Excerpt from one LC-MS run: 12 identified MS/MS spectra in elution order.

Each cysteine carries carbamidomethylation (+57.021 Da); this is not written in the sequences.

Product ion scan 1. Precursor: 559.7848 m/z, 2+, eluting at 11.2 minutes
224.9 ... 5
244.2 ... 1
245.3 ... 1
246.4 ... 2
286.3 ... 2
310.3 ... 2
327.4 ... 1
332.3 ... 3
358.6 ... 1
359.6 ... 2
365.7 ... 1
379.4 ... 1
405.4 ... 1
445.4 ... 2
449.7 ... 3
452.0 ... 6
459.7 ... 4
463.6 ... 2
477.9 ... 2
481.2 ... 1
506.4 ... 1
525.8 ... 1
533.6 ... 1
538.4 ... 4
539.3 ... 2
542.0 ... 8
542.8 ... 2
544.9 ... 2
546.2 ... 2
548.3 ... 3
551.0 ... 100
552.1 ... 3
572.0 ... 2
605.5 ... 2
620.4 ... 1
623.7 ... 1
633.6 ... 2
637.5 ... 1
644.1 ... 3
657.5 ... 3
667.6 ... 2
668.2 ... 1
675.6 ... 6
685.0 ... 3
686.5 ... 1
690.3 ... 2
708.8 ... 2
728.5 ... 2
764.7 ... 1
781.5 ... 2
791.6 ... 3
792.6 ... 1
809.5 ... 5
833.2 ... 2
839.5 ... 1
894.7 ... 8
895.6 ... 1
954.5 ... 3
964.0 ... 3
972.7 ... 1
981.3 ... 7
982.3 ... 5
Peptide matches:
1) HSINNAATYK, 0.99
Elemental formula: C48H75N15O16; Measured neutral mass: 1117.555 Da; Cleavage: one end was not made by the enzyme; Order not fixed by the main ion series: I3-N4, N5-T8, Y9-K10
Assigned peaks: {"224.9": "b2", "452.0": "b4", "548.3": "b5-H2O", "551.0": "p-H2O++", "809.5": "b8", "954.5": "b9-H2O", "981.3": "y9", "982.3": "y9 M+1"}

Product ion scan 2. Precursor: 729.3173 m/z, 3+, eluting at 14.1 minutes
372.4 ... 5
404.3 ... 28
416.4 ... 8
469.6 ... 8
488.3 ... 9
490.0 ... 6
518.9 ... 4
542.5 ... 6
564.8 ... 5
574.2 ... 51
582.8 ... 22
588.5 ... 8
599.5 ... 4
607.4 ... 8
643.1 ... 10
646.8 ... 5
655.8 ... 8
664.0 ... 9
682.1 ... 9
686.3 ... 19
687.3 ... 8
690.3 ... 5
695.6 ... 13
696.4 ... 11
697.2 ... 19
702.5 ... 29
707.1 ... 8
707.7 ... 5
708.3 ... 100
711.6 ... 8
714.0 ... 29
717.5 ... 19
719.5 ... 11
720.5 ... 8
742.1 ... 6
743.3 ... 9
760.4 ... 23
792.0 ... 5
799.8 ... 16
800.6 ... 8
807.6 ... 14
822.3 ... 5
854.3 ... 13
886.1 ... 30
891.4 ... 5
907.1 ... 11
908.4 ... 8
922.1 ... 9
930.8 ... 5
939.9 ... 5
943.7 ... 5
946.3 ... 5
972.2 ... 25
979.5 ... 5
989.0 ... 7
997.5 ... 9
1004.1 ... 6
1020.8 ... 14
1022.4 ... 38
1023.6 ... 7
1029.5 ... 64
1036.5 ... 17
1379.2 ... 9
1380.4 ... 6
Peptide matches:
1) KDGN[Deamidated]GDGDFDQGGDGSQM[Oxidation]IKK, 0.95
Elemental formula: C87H136N26O38S; Measured neutral mass: 2184.930 Da; Order not fixed by the main ion series: G5-D6, G7-D8, G13-D14, G15-K21
Assigned peaks: {"404.3": "y7++", "416.4": "b4", "518.9": "y10++", "574.2": "y11-H2O++ or y11-NH3++", "582.8": "y11++", "588.5": "b6", "690.3": "b14++", "714.0": "y13++", "743.3": "b8-NH3", "760.4": "b8", "799.8": "y15++", "807.6": "y7", "886.1": "y17++", "907.1": "b9", "943.7": "y18++", "972.2": "y19++", "979.5": "y9", "1020.8": "b20++ or y20-H2O++", "1022.4": "b10", "1023.6": "b10 M+1", "1029.5": "y20++", "1036.5": "y10"}

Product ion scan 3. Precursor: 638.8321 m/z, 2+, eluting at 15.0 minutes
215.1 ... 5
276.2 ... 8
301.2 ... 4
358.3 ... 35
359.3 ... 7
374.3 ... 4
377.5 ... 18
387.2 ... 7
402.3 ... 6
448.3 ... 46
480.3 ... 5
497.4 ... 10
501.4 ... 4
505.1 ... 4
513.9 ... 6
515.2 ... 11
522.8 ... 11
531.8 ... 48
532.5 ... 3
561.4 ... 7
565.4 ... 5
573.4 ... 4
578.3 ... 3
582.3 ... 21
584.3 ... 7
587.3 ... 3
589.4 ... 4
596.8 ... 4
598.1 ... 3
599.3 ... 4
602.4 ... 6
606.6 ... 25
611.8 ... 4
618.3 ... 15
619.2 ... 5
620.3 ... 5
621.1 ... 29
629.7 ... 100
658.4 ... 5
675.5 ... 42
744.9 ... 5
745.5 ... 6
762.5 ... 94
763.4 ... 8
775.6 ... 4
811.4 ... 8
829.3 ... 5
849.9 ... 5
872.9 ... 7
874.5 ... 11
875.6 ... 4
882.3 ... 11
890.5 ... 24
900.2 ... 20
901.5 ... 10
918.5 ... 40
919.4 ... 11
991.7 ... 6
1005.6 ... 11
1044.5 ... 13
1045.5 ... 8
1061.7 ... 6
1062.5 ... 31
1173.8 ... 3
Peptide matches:
1) LTGN[Deamidated]QSGGIATTR, 0.99
Elemental formula: C51H89N17O21; Measured neutral mass: 1275.650 Da; Order not fixed by the main ion series: T12-R13
Assigned peaks: {"215.1": "b2", "276.2": "y2", "377.5": "y3", "387.2": "b4", "448.3": "y4", "497.4": "b5-H2O", "515.2": "b5", "522.8": "y11-H2O++", "531.8": "y11++", "561.4": "y5", "582.3": "y12++", "584.3": "b6-H2O", "602.4": "b6", "618.3": "y6", "619.2": "y6 M+1", "629.7": "p-H2O++", "658.4": "y7-NH3", "675.5": "y7", "745.5": "y8-NH3", "762.5": "y8", "763.4": "y8 M+1", "811.4": "b9-H2O", "829.3": "b9", "882.3": "b10-H2O", "890.5": "y9", "900.2": "b10", "1005.6": "y10", "1044.5": "y11-H2O", "1062.5": "y11"}

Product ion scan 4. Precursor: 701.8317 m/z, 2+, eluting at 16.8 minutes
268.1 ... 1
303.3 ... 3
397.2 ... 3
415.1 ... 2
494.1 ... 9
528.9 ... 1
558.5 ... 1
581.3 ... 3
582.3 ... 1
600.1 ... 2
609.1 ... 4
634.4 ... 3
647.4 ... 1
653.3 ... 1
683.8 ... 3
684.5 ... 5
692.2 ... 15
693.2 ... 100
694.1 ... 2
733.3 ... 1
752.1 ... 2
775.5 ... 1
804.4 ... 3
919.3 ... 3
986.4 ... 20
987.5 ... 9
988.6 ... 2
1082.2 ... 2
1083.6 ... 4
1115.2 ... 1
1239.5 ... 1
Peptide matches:
1) QFAHDAVSEDGVK, 0.99
Elemental formula: C60H91N17O22; Measured neutral mass: 1401.649 Da; Cleavage: one end was not made by the enzyme; Order not fixed by the main ion series: Q1-H4, A6-V7, S8-D10, G11-K13
Assigned peaks: {"303.3": "y3", "581.3": "b5-H2O", "634.4": "y6", "693.2": "p-H2O++", "804.4": "y8", "919.3": "y9", "1083.6": "b10-NH3"}

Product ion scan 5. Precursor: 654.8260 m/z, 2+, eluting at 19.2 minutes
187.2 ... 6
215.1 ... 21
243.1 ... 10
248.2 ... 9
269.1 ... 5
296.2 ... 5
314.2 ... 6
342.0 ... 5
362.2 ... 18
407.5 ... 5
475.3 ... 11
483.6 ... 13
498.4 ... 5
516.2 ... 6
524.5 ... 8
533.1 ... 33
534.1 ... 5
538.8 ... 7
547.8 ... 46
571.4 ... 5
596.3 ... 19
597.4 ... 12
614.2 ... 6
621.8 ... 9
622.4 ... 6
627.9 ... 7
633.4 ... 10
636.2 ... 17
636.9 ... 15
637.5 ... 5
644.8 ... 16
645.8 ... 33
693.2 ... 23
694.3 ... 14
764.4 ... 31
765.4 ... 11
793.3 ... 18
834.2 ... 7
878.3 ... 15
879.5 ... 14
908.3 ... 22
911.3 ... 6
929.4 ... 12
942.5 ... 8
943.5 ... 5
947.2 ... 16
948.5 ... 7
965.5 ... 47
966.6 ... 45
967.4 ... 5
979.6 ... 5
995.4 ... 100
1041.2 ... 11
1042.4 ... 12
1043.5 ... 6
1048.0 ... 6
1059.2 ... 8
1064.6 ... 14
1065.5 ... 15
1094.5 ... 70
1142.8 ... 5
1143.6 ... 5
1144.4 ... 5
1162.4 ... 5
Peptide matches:
1) TLVSDCGTITNK, 0.99
Elemental formula: C53H93N15O21S; Measured neutral mass: 1307.637 Da; Cleavage: one end was not made by the enzyme; Order not fixed by the main ion series: T1-L2, G7-T8, T10-N11
Assigned peaks: {"187.2": "a2", "215.1": "b2", "243.1": "y2-H2O", "296.2": "b3-H2O", "314.2": "b3", "362.2": "y3", "475.3": "y4", "516.2": "b5", "538.8": "y10-H2O++", "547.8": "y10++", "633.4": "y6", "645.8": "p-H2O++", "793.3": "y7", "834.2": "b8", "908.3": "y8", "929.4": "b9-H2O", "995.4": "y9", "1094.5": "y10", "1144.4": "b11-H2O", "1162.4": "b11"}

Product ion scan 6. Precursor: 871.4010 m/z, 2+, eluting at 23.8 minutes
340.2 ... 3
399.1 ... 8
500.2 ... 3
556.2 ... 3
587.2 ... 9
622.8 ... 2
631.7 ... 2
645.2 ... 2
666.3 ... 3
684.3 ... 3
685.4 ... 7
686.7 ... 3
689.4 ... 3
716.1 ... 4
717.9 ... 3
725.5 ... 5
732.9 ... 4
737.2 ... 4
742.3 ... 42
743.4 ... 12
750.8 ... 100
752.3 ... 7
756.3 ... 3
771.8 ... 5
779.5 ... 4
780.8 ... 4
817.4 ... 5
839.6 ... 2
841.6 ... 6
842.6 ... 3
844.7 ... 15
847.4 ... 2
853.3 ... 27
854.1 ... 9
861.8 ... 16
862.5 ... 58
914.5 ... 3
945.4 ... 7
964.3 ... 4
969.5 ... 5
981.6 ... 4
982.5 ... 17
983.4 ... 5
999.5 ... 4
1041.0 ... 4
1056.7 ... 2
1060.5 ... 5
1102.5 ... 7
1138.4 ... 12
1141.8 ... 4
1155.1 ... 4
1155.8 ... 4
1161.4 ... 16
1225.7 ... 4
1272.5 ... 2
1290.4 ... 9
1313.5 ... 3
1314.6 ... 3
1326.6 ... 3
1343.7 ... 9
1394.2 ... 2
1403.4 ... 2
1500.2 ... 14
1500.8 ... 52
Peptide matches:
1) QIPLETDKTESTCGY, 0.99
Elemental formula: C73H116N18O29S; Measured neutral mass: 1740.787 Da; Cleavage: one end was not made by the enzyme; Order not fixed by the main ion series: Q1-I2, P3-L4, C13-Y15
Assigned peaks: {"399.1": "y3", "500.2": "y4", "587.2": "y5", "716.1": "y6", "750.8": "y13++", "779.5": "b7-H2O", "817.4": "y7", "862.5": "p-H2O++", "945.4": "y8", "1060.5": "y9", "1138.4": "b10-NH3", "1155.8": "b10", "1161.4": "y10", "1225.7": "b11-NH3", "1272.5": "y11-H2O", "1290.4": "y11", "1326.6": "b12-NH3", "1343.7": "b12", "1500.8": "y13"}

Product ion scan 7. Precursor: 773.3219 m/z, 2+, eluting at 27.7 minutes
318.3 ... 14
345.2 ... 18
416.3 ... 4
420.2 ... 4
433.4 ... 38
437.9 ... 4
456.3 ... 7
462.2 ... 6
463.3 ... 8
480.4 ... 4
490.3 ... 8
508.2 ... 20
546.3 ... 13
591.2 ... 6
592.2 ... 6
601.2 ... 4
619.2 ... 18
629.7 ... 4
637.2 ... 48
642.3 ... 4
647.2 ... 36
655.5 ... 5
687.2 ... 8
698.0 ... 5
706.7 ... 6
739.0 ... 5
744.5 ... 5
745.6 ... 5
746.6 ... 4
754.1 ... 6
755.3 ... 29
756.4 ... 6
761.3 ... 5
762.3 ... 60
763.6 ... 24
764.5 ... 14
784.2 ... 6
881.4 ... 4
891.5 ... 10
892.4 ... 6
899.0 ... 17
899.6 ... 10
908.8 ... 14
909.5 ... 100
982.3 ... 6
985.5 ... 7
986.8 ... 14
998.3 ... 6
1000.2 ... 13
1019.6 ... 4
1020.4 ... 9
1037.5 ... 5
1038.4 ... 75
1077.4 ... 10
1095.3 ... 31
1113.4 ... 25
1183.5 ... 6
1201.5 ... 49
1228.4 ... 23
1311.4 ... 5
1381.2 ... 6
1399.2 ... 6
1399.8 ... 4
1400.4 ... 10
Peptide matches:
1) DGGDYEFDTIN[Deamidated]GNK, 0.98
Elemental formula: C65H92N16O28; Measured neutral mass: 1544.629 Da; Order not fixed by the main ion series: D1-G2, G3-D4, G12-K14
Assigned peaks: {"318.3": "y3", "345.2": "b4", "433.4": "y4", "490.3": "b5-H2O", "508.2": "b5", "546.3": "y5", "601.2": "y10++", "619.2": "b6-H2O", "637.2": "b6", "647.2": "y6", "687.2": "y12++", "762.3": "y7", "784.2": "b7", "881.4": "b8-H2O", "891.5": "y8-H2O", "909.5": "y8", "982.3": "b9-H2O", "1000.2": "b9", "1020.4": "y9-H2O", "1038.4": "y9", "1095.3": "b10-H2O", "1113.4": "b10", "1183.5": "y10-H2O", "1201.5": "y10", "1228.4": "b11"}

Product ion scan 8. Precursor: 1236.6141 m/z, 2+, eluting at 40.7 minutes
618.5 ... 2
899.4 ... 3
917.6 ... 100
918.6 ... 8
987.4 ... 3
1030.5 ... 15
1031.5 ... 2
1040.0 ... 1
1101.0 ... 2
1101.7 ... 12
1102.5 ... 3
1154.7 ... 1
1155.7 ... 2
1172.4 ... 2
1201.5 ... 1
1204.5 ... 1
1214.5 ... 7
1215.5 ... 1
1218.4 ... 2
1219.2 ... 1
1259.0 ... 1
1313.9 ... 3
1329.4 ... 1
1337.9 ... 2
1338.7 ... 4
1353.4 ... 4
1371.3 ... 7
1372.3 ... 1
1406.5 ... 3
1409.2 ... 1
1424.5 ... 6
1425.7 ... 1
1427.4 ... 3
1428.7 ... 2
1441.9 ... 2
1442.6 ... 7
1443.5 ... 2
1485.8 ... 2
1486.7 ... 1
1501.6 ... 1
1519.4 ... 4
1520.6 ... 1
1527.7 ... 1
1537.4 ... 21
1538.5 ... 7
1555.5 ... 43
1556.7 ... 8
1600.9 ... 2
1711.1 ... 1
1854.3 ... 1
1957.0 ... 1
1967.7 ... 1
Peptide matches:
1) ISSVEDIQDGDVIAIPSDLTN[Deamidated]GGR, 0.85
Elemental formula: C103H170N28O42; Measured neutral mass: 2471.214 Da; Order not fixed by the main ion series: I1-D9, G10-D11, P16-D18, L19-R24
Assigned peaks: {"618.5": "y6", "899.4": "y9-H2O", "917.6": "y9", "918.6": "y9 M+1", "987.4": "b9", "1030.5": "y10", "1031.5": "y10 M+1", "1101.7": "y11", "1102.5": "y11 M+1", "1214.5": "y12", "1215.5": "y12 M+1", "1313.9": "y13", "1424.5": "b14-H2O", "1442.6": "b14", "1443.5": "b14 M+1", "1555.5": "b15"}

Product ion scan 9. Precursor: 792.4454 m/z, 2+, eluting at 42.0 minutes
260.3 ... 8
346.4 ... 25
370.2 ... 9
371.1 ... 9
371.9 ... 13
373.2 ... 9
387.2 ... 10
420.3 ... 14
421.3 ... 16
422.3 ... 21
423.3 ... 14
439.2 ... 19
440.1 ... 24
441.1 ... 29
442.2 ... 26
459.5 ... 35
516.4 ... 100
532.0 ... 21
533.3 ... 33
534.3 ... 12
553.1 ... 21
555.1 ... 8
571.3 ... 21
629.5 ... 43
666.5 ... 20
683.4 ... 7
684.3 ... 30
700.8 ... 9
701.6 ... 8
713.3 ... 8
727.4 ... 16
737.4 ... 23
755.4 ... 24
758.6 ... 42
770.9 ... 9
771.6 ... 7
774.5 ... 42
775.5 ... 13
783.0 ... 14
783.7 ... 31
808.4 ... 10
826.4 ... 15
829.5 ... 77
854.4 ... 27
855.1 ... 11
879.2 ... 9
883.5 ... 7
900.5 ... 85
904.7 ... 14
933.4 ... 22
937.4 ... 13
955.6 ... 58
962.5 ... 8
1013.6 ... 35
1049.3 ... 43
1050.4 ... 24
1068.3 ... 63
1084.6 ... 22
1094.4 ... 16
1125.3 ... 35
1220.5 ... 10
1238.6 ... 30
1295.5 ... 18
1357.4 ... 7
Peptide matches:
1) IIDGTAIAAEIGLGNR, 0.99
Elemental formula: C68H118N20O23; Measured neutral mass: 1582.876 Da; Cleavage: one end was not made by the enzyme; Order not fixed by the main ion series: I1-T5, G14-R16
Assigned peaks: {"346.4": "y3", "459.5": "y4", "516.4": "y5", "571.3": "b6", "629.5": "y6", "666.5": "b7-H2O", "684.3": "b7", "737.4": "b8-H2O", "755.4": "b8", "758.6": "y7", "783.7": "p-H2O++", "808.4": "b9-H2O", "826.4": "b9", "829.5": "y8", "883.5": "y9-NH3", "900.5": "y9", "937.4": "b10-H2O", "955.6": "b10", "1013.6": "y10", "1084.6": "y11", "1238.6": "b13"}

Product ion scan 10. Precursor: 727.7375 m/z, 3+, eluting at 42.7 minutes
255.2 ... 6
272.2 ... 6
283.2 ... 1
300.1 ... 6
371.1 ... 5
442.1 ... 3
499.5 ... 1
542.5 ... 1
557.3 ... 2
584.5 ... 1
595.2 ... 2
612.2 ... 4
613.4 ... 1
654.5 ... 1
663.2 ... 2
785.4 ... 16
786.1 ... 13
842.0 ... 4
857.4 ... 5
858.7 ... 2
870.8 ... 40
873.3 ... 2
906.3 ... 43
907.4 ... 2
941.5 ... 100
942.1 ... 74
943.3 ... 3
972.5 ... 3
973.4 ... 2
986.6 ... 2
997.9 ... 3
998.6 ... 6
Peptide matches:
1) WLAAGIPTSALKDPEETLLR, 0.90
Elemental formula: C99H161N25O30; Measured neutral mass: 2180.191 Da; Cleavage: one end was not made by the enzyme; Order not fixed by the main ion series: P7-K12, P14-R20
Assigned peaks: {"272.2": "a2", "300.1": "b2", "371.1": "b3", "442.1": "b4", "612.2": "b6", "613.4": "b6 M+1", "785.4": "y14++", "842.0": "y15++", "857.4": "y7", "870.8": "y16++", "906.3": "y17++", "941.5": "y18++", "972.5": "y8", "973.4": "y8 M+1", "997.9": "y19++"}

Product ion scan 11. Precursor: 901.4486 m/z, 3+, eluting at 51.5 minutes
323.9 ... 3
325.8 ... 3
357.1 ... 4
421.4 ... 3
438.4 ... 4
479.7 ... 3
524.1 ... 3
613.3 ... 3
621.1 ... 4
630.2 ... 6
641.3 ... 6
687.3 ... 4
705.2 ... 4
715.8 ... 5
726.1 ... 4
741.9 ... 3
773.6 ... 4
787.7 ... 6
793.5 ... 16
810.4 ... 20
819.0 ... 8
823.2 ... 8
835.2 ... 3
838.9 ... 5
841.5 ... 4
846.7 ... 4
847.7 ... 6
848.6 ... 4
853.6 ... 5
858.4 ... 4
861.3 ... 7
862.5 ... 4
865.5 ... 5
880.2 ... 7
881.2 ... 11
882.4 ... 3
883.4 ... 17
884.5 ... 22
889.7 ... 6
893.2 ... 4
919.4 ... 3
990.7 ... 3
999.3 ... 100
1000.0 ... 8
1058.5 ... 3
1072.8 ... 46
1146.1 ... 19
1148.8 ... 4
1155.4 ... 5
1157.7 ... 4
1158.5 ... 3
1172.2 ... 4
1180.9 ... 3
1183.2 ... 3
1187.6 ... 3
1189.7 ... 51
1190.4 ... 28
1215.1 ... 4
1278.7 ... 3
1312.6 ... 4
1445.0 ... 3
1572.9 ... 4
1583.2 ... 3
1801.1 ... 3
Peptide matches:
1) YCSFM[Oxidation]PVPIFVEIIKEPTEEEK as its M+1 isotope, 0.90
Elemental formula: C124H189N25O38S2; Measured neutral mass: 2701.324 Da (M+1 peak); Order not fixed by the main ion series: Y1-C2, P6-V7, P8-K15, E16-K22
Assigned peaks: {"687.3": "b5-H2O", "705.2": "b5", "793.5": "y20+++", "861.3": "y7", "883.4": "b7-H2O", "999.3": "y17++", "1072.8": "y18++", "1146.1": "y19++", "1189.7": "y20++", "1801.1": "y15"}

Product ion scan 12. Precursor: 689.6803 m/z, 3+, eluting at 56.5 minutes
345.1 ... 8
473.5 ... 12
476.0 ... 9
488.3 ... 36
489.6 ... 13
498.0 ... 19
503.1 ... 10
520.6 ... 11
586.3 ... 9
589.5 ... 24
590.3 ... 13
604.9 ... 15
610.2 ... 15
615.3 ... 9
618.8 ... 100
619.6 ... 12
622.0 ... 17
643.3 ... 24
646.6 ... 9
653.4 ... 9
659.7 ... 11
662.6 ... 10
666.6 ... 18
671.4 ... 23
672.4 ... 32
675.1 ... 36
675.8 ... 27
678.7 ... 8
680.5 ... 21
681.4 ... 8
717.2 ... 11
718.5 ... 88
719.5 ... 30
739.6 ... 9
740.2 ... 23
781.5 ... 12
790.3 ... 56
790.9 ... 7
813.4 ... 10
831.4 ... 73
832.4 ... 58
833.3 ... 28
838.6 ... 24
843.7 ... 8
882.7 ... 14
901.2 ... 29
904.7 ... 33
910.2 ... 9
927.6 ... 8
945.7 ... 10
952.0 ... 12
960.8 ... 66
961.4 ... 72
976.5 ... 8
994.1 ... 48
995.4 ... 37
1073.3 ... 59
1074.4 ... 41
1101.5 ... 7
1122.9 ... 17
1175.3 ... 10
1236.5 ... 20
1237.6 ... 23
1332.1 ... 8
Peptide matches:
1) TM[Oxidation]PLEEDLQYLETDLLK, 0.99
Elemental formula: C91H147N19O33S; Measured neutral mass: 2066.019 Da; Cleavage: one end was not made by the enzyme; Order not fixed by the main ion series: T1-M2, P3-E6, D7-L8, D14-L15
Assigned peaks: {"473.5": "b8++", "488.3": "y4", "498.0": "y8++", "589.5": "y5", "618.8": "b10++ or y10++", "675.1": "b11++", "717.2": "b6", "718.5": "y6", "719.5": "y6 M+1", "740.2": "b12++ or y12++", "781.5": "b13-H2O++", "790.3": "b13++", "813.4": "y7-H2O", "831.4": "y7", "904.7": "b15++", "910.2": "y15++", "952.0": "b16-H2O++", "961.4": "b16++", "1073.3": "b9", "1074.4": "b9 M+1", "1236.5": "b10"}

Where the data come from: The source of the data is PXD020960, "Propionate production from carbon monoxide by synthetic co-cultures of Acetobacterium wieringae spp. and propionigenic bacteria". The study covers Acetobacterium wieringae and Anaerotignum neopropionicum DSM 3847. Conditions of this sample: strain: Acetobacterium wieringae strain JM + Anaerotignum neopropionicum DSM 3847; material: cell pellet; treatment: carbon monoxide with 20 mM acetate; medium: basal medium with 1 mM formate, 0.1 g/L yeast extract, 20 mM acetate, CO/N2/CO2 (50:30:20) headspace; time: day 15; extract: SDS lysate, in-gel trypsin digest; fraction: gel slice 1. Protease used: trypsin. The instrument in this experiment was LTQ Orbitrap; ions were fragmented by CID. Fragment tolerance: 0.5 m/z.